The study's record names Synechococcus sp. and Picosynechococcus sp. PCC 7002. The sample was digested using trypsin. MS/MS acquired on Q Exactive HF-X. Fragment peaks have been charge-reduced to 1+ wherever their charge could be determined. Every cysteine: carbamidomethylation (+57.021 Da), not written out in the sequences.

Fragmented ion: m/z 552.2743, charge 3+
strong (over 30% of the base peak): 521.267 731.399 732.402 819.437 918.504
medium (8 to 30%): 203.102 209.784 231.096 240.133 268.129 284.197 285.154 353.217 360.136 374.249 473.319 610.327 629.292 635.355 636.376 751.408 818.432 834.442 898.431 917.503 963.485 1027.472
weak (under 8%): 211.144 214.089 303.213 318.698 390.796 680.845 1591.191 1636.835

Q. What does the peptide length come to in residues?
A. Number of residues: 14.

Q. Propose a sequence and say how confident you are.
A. {"QGVITEEM[Oxidation]DYVAKR": "near certain, 99%"}

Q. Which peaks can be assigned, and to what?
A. {"b3-NH3": 268.129, "b3": 285.154, "y2": 303.213, "y5++": 318.698, "int(TEE)": 360.136, "y3": 374.249, "y4": 473.319, "b6-H2O": 610.327, "y10++": 629.292, "y5": 636.376, "y6": 751.408, "y7-CH4SO": 834.442, "y7": 898.431, "y8-CH4SO": 963.485, "y8": 1027.472}

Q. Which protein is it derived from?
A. Phosphomethylpyrimidine synthase (thiC, B1XIG4, Picosynechococcus sp.), residues 23 to 36.

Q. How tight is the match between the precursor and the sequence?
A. Compared with the calculated m/z (552.2750), the error amounts to -1.3 ppm.